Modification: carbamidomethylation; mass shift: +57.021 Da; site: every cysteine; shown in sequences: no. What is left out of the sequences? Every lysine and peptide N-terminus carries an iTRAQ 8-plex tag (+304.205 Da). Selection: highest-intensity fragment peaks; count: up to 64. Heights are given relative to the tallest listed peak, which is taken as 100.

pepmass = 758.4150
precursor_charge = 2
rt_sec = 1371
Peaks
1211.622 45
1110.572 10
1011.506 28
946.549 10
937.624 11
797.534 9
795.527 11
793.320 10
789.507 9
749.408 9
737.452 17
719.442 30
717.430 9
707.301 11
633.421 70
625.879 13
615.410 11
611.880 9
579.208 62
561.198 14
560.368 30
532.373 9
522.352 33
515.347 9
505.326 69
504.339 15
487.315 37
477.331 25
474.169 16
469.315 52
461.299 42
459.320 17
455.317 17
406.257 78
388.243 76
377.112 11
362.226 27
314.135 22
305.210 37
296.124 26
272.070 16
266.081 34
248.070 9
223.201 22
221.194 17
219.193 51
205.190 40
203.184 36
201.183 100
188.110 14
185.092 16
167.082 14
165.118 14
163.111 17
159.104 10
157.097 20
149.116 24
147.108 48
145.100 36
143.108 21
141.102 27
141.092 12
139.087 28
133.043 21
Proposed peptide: TVKPSECS (high)
Theoretical neutral mass: 1514.8224 Da
Precursor error: -4.6 ppm
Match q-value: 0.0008
Precursor neutral mass: 1514.815 Da
Residues whose order the peaks leave open: P4-E6, C7-S8
Fragment assignments:
y2	266.081
y5	579.208
y6	1011.506
y7	1110.572
b1	406.257
b2	505.326
b3	937.624
b6²⁺	625.879
y2-H2O	248.070
y3-H2O	377.112
y5-H2O	561.198
b2-H2O	487.315
a2	477.331
p-H2O²⁺	749.408
int. PSE-H2O	296.124
int. PSE	314.135
immonium C(cam)	133.043
whole tag	305.210

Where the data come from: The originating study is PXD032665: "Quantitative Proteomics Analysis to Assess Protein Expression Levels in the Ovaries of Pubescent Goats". The origin of the sample is Capra hircus. Sample conditions: strain: Anhui white goat; material: ovary; itraq mix: prepubertal and pubertal ovaries. Protease for the digest: trypsin. The data come from Q Exactive HF.